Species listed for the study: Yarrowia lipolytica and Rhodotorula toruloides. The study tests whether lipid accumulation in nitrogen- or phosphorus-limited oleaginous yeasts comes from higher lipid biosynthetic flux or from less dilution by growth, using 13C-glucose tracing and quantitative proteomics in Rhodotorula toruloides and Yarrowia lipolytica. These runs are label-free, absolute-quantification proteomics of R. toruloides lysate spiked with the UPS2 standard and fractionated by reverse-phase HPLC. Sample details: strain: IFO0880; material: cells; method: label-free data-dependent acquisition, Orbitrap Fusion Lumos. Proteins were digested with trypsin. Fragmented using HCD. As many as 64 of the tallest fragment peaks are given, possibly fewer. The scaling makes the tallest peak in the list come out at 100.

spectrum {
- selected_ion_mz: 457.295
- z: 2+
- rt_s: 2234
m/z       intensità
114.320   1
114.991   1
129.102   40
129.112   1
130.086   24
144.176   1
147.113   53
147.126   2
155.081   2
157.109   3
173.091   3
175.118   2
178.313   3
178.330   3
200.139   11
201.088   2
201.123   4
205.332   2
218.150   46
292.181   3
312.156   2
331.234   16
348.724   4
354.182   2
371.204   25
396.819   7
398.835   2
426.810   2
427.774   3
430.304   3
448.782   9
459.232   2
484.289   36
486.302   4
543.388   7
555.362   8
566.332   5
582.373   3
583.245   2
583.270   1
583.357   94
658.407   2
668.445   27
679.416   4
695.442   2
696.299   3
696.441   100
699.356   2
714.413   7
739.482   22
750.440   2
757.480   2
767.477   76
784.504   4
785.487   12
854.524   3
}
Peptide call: RVDIVLAK
Certainty: 99%
Also possible: none found
Modified residues: none | Chemical formula: C41H76N12O11 | Calculated mass: 912.5757 Da | Share of listed intensity explained: 88% | Stretches of unproven order: none
Peak assignments:
* 147.113 = y1
* 218.150 = y2
* 331.234 = y3
* 430.304 = y4
* 543.388 = y5
* 658.407 = y6
* 757.480 = y7
* 371.204 = b3
* 484.289 = b4
* 583.357 = b5
* 292.181 = b5++
* 696.441 = b6
* 348.724 = b6++
* 767.477 = b7
* 129.102 = y1-H2O
* 130.086 = y1-NH3
* 200.139 = y2-H2O
* 201.123 = y2-NH3
* 354.182 = b3-NH3
* 566.332 = b5-NH3
* 679.416 = b6-NH3
* 129.112 = a1
* 555.362 = a5
* 668.445 = a6
* 739.482 = a7
* 448.782 = p-NH3++